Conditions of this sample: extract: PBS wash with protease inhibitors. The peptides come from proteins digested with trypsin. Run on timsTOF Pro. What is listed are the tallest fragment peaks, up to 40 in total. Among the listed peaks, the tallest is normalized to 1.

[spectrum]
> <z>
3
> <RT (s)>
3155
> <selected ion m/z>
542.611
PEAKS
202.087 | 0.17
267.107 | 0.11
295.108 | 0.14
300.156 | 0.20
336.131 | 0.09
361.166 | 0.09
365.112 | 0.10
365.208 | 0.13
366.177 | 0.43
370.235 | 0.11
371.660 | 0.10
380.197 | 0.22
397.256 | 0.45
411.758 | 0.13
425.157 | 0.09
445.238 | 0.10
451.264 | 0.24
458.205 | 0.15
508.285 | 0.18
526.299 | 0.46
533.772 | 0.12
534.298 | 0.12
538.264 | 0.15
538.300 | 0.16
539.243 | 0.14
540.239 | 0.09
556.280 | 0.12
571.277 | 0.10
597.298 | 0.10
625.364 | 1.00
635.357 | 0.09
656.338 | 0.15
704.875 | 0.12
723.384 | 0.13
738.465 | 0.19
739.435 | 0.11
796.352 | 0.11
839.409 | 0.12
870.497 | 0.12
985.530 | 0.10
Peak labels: 397.256 = y3+ +HLK; 526.299 = y4+ +E; 625.364 = y5+ +V; 738.465 = y6+ +L; 458.205 = b4+; 571.277 = b5+ +L; 508.285 = y4-H2O+; 300.156 = LAD internal; 366.177 = VEH internal
Call: SNQQLADMLVEHLK
Match probability: 0.90
Chemical formula: C69H116N20O23S
Theoretical neutral mass: 1624.8243 Da
Intensity explained: 45%
Backbone bonds with an ion: 6 of 13
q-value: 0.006
Neutral mass: 1624.811 Da